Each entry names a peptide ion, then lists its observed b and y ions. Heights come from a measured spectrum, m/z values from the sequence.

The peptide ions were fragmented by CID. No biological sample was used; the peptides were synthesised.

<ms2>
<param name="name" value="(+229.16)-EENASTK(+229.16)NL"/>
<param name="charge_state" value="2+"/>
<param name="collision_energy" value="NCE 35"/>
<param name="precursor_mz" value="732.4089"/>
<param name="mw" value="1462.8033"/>
<MZ>359.213 488.255 602.298 603.403 609.840 666.862 673.335 704.450 760.367 791.482 861.415 862.520 976.562 1105.605 1218.673</MZ>
<intensity>14 23 18 10 32 100 17 14 7 18 4 15 32 18 1</intensity>
<ion>"b1" "b2" "b3" "y3" "b7++" "b8++" "b4" "y4" "b5" "y5" "b6" "y6" "y7" "y8" "b7"</ion>
</ms2>

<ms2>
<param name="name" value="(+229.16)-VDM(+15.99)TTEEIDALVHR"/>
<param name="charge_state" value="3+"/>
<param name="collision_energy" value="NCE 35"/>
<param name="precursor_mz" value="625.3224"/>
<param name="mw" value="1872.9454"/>
<MZ>298.187 312.178 329.239 355.701 411.246 412.243 444.266 476.764 524.330 541.285 591.301 595.367 642.333 692.349 710.394 715.851 793.396 823.478 850.424 922.439 952.521 1051.482 1081.564 1164.566 1279.593 1350.630</MZ>
<intensity>14 20 5 7 41 18 25 11 32 11 25 50 5 30 100 7 30 32 34 23 18 39 11 5 5 2</intensity>
<ion>"y5++" "y2" "b1" "y6++" "y3" "y7++" "b2" "y8++" "y4" "y9++" "b3" "y5" "y11++" "b4" "y6" "y12++" "b5" "y7" "b13++" "b6" "y8" "b7" "y9" "b8" "b9" "b10"</ion>
</ms2>

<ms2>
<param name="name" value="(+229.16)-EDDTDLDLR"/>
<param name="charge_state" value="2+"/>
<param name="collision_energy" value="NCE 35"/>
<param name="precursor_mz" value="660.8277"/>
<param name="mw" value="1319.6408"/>
<MZ>288.203 359.213 474.240 516.314 589.267 690.314 732.389 805.341 847.416 918.425 962.443 1033.452 1146.536</MZ>
<intensity>78 2 10 18 21 1 13 35 7 3 2 100 3</intensity>
<ion>"y2" "b1" "b2" "y4" "b3" "b4" "y6" "b5" "y7" "b6" "y8" "b7" "b8"</ion>
</ms2>

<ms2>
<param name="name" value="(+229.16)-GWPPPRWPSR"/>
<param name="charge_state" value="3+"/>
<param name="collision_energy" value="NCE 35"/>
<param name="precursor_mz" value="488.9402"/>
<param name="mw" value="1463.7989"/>
<MZ>175.119 262.151 273.145 287.192 351.196 359.204 399.722 448.248 460.769 473.271 496.775 545.283 553.808 570.324 589.815 602.335 645.851 667.377 764.429 798.437 895.490</MZ>
<intensity>16 1 2 9 1 16 6 8 29 100 26 25 9 12 9 3 83 3 2 2 1</intensity>
<ion>"y1" "y2" "y4++" "b1" "y5++" "y3" "y6++" "y7++" "b6++" "b2" "y8++" "y4" "b7++" "b3" "y9++" "b8++" "b9++" "b4" "b5" "y6" "y7"</ion>
</ms2>

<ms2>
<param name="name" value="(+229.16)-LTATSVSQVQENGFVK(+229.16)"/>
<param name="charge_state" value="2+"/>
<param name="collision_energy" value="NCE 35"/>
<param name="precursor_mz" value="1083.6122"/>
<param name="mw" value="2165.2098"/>
<MZ>343.254 376.276 444.302 475.344 515.339 616.387 622.413 639.356 679.434 682.872 703.419 732.406 775.922 793.477 802.487 861.965 889.519 912.489 922.520 1017.578 1050.578 1116.646 1149.646 1244.705 1277.705 1364.737 1373.747 1463.806 1487.790 1544.812 1550.838 1651.885 1691.880 1722.922 1790.949 1823.970</MZ>
<intensity>17 50 22 22 22 22 11 3 33 6 44 17 14 56 42 6 25 8 42 72 69 78 42 39 22 100 33 39 31 22 36 28 22 14 67 22</intensity>
<ion>"b1" "y1" "b2" "y2" "b3" "b4" "y3" "y9++" "y4" "y10++" "b5" "y11++" "y12++" "y5" "b6" "y14++" "b7" "y15++" "y6" "b8" "y7" "b9" "y8" "b10" "y9" "y10" "b11" "y11" "b12" "b13" "y12" "y13" "b14" "y14" "b15" "y15"</ion>
</ms2>

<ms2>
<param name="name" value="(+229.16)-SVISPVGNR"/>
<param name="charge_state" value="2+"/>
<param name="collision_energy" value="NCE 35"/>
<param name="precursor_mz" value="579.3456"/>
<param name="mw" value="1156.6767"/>
<MZ>175.119 271.656 289.162 317.202 346.183 416.271 445.252 529.355 542.305 616.387 629.337 713.440 742.421 812.508 841.489 869.529 983.572</MZ>
<intensity>18 9 16 49 6 69 4 81 44 100 77 4 95 77 72 30 46</intensity>
<ion>"y1" "y5++" "y2" "b1" "y3" "b2" "y4" "b3" "y5" "b4" "y6" "b5" "y7" "b6" "y8" "b7" "b8"</ion>
</ms2>

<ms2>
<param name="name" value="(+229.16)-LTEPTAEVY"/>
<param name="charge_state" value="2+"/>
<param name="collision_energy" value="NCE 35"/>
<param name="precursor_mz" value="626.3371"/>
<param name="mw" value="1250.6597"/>
<MZ>281.150 410.192 573.345 582.277 679.330 771.445 842.482 971.525 1070.593</MZ>
<intensity>18 5 14 5 9 5 14 100 9</intensity>
<ion>"y2" "y3" "b3" "y5" "y6" "b5" "b6" "b7" "b8"</ion>
</ms2>

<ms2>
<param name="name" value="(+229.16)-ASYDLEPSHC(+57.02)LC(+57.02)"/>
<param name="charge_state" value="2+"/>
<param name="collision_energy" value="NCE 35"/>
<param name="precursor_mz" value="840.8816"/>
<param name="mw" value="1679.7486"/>
<MZ>292.133 301.207 388.239 452.163 551.303 589.222 615.304 647.266 666.330 676.254 690.782 695.319 751.861 773.307 779.414 902.349 908.456 1005.509 1015.434 1092.541 1130.460 1229.600 1293.524</MZ>
<intensity>2 4 2 6 4 13 21 1 44 4 4 89 86 73 22 5 100 6 19 14 3 17 2</intensity>
<ion>"y2" "b1" "b2" "y3" "b3" "y4" "b9++" "y10++" "b4" "y5" "y11++" "b10++" "b11++" "y6" "b5" "y7" "b6" "b7" "y8" "b8" "y9" "b9" "y10"</ion>
</ms2>